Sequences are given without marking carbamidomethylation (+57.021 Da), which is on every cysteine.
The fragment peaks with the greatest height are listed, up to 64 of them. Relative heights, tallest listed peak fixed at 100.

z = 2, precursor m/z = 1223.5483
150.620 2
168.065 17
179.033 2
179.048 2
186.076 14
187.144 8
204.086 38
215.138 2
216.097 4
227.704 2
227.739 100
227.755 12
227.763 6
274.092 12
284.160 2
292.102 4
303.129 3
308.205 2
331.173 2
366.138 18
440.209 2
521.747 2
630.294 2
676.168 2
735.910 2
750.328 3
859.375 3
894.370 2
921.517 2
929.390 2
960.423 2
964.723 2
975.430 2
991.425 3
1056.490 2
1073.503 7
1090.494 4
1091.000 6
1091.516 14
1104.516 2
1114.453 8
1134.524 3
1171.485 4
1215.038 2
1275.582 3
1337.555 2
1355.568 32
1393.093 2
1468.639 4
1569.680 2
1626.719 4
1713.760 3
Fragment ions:
179.048 → y1 +C
1114.453 → y10
1171.485 → y11 +G
1355.568 → y13 +PS
1468.639 → y14 +L
1569.680 → y15 +T
1626.719 → y16 +G
1713.760 → y17 +S
215.138 → b2 +TL
1091.516 → b11
1275.582 → b13 +PS
1091.000 → b22++
1134.524 → b23++ +S
1337.555 → y13-H2O
284.160 → b3-H2O
859.375 → b9-H2O
960.423 → b10-H2O
1073.503 → b11-H2O
187.144 → a2
1215.038 → precursor-NH3++
303.129 → SQS internal
Likeliest peptide: TLSQSSESGTLPSGPPGHTMEVSC, probability 0.90
Mods: only the fixed ones
Mass error: +1.3 ppm
Bonds covered: 10 of 23
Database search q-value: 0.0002
Residues the ladder does not order: T1-L2, S3-E7, P12-S13, P15-V22

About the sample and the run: Enzyme: trypsin. Fragmentation: HCD.